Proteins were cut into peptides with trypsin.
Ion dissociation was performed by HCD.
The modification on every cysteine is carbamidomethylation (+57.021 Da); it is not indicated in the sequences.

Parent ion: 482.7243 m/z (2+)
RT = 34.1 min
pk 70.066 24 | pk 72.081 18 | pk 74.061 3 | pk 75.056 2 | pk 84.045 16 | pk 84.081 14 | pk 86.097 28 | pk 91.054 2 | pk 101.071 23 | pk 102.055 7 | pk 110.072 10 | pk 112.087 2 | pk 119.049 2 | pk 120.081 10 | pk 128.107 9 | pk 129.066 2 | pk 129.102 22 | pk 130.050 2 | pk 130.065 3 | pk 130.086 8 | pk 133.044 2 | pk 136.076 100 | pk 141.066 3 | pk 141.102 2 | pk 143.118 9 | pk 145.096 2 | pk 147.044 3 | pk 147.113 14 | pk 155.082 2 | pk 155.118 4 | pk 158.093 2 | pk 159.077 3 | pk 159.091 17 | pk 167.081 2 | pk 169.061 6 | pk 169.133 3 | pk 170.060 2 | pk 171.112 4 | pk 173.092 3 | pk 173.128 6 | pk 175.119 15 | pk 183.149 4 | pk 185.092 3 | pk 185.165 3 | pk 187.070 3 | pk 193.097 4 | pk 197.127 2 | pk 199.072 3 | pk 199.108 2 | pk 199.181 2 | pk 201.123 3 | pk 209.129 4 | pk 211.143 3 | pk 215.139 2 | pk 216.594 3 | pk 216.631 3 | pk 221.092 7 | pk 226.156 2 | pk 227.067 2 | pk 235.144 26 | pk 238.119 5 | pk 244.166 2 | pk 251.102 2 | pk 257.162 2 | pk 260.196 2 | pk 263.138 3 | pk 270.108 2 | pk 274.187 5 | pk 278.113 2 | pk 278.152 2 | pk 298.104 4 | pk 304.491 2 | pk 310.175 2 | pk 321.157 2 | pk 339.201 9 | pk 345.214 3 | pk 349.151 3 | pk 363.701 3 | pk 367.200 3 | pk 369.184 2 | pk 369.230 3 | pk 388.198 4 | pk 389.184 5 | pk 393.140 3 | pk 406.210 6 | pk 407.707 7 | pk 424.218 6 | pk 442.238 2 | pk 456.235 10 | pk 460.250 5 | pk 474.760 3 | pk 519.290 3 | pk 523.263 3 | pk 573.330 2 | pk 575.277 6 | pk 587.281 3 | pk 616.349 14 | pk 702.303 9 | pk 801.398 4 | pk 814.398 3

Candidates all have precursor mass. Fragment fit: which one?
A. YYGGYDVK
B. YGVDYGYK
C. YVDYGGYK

C = YVDYGGYK.

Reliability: 99%
Matched peaks: 72.08 [V immonium] | 84.08 [K-NH3 immonium] | 129.10 [y1-H2O] | 130.09 [y1-NH3] | 136.08 [Y immonium] | 147.11 [y1] | 235.14 [a2] | 263.14 [b2] | 278.11 [internal-YGG] | 310.18 [y2] | 367.20 [y3] | 393.14 [internal-DYGG] | 406.21 [y4-H2O] | 424.22 [y4] | 587.28 [y5] | 702.30 [y6]